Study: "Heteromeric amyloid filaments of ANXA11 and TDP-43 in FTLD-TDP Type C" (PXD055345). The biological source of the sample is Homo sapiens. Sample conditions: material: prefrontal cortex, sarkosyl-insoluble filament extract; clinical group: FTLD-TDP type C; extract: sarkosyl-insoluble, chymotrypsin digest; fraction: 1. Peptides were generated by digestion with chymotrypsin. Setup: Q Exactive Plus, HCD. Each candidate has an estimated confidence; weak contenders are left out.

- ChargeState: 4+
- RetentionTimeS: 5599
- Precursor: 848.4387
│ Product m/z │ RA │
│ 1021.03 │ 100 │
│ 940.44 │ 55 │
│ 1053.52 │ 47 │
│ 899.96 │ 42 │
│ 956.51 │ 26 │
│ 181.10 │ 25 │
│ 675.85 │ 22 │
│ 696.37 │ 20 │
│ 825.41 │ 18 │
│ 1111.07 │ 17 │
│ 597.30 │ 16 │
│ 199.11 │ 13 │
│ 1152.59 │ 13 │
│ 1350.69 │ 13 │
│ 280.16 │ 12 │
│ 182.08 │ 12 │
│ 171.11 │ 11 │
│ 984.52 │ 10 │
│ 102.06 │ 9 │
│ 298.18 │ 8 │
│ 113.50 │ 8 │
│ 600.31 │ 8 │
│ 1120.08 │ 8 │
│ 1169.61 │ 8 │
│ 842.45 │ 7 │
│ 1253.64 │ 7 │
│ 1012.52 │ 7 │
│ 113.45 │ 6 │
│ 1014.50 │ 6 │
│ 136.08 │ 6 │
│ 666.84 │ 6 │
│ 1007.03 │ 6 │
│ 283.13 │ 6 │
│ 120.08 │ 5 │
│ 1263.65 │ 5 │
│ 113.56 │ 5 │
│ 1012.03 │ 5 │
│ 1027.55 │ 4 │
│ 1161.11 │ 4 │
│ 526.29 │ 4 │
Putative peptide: FSETGAGKHVPRAVFVDLEPTVIDEVRTGTY (0.90)
Modifications: none | Theoretical neutral mass: 3389.7256 Da | Precursor mass error: +0.0 ppm | Cleavages seen: 14 of 30 | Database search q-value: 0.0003 | Residues whose order the peaks leave open: F1-V10, P11-V16, R27-G29
Ion assignments:
  102.06 imm. E
  120.08 imm. F
  136.08 imm. Y
  171.11 internal AV
  181.10 internal PT-18
  182.08 y1
  199.11 internal PT
  280.16 internal PTV-18
  283.13 y2
  298.18 internal PTV
  526.29 internal PTVID
  597.30 y5
  600.31 b17^3
  666.84 y12-18^2
  675.85 y12^2
  696.37 y6
  825.41 y7
  842.45 b16^2
  899.96 b17^2
  940.44 y8
  956.51 b18^2
  1012.03 b19-18^2
  1012.52 b19-17^2
  1014.50 b10
  1021.03 b19^2
  1053.52 y9
  1111.07 b21-18^2
  1120.08 b21^2
  1152.59 y10
  1161.11 b22-17^2
  1169.61 b22^2
  1253.64 y11
  1350.69 y12